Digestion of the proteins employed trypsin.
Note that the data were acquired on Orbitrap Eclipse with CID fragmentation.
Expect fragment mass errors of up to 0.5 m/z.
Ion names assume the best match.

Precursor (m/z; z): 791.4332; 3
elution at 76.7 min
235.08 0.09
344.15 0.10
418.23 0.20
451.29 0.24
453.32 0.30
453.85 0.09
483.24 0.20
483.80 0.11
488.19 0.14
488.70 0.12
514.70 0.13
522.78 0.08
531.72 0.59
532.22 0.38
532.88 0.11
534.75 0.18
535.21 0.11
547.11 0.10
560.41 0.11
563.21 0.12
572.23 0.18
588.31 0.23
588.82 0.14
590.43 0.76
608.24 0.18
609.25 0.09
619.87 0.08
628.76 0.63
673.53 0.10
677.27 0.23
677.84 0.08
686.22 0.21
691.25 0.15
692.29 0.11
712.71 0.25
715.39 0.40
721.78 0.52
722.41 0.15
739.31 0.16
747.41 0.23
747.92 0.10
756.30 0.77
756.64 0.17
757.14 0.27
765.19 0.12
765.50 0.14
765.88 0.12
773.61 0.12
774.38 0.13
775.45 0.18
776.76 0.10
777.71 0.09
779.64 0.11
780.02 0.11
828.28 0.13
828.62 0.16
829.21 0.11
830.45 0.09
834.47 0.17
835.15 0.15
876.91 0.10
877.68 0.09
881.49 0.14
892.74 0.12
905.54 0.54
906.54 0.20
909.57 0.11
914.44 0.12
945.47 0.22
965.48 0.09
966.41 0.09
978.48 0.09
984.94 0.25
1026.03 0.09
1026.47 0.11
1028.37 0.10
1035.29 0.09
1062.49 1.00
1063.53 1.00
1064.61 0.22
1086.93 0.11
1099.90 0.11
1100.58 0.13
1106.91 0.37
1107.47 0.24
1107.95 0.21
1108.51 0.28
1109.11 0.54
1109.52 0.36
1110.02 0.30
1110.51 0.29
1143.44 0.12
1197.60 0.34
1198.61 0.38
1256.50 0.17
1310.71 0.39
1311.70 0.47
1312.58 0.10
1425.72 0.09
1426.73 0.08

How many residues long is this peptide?
18 amino acid residues.

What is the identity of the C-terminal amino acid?
Arginine (R).

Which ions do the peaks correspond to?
{"y6": 691.25, "y7 +H": 828.28, "y8 +H": 965.48, "y8++": 483.24, "y9 +P": 1062.49, "y9++": 531.72, "y10++ +I": 588.31, "b3 +(tmtpro)-TLA": 590.43, "b5 +PF": 834.47, "b6 +A": 905.54, "b6++": 453.32, "b8 +YE": 1197.60, "b9 +I": 1310.71, "b13++": 876.91, "b16++ +QAV": 1026.03, "b17++ +F": 1099.90, "y9-H2O++": 522.78, "b6 13C": 906.54}

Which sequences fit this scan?
(tmtpro)-TLAPFAYEIPHHAQAVFR
Confidence: very strong, 99%

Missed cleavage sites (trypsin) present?
Count: 0.

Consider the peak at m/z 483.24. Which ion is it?
The peak at m/z 483.24 is the ion y8++, which here means the last 8 residues (HHAQAVFR), charge 2+.

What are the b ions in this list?
b3, b5, b6, b8, b9, b13, b16 and b17.

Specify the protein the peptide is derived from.
Methyltransferase type 12 (KY5_0307, A0A291Q1E9), residues 32 to 49.